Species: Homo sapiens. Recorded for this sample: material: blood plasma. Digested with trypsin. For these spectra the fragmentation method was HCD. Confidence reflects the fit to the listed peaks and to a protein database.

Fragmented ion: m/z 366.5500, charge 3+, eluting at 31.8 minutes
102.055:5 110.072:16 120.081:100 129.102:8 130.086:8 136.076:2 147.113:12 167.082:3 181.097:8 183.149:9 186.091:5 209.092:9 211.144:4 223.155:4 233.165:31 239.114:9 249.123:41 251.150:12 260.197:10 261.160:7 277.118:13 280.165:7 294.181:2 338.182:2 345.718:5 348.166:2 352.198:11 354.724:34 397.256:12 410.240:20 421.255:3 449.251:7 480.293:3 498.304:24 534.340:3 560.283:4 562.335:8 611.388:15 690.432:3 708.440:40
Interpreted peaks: 147.113: y1 | 260.197: y2 | 397.256: y3 | 498.304: y4 | 611.388: y5 | 708.440: y6 | 354.724: y6++ | 261.160: b2 | 129.102: y1-H2O | 130.086: y1-NH3 | 480.293: y4-H2O | 690.432: y6-H2O | 345.718: y6-H2O++ | 410.240: y7-H2O++ | 233.165: a2 | 183.149: int. PL-CO | 211.144: int. PL | 223.155: int. HL-CO | 239.114: int. TH | 249.123: int. FQ[+0.9840]-CO | 251.150: int. HL | 277.118: int. FQ[+0.9840] | 352.198: int. LTH | 449.251: int. PLTH | 562.335: int. PLTHL | 110.072: H immonium | 120.081: F immonium
Assignment: LFQ[+0.9840]PLTHLK (confidence 0.98)
PTMs: deamidation on Q3; Molecular formula: C53H84N12O13; Precursor error: +0.1 ppm; Share of listed intensity explained: 89%; Cleavages seen: 7 of 8; Protein: Carboxypeptidase N subunit 2 (CPN2, P22792); Position in protein: 164-172; Protein's organism: Homo sapiens; Measured neutral mass: 1096.628 Da; Residues the ladder does not order: L1-F2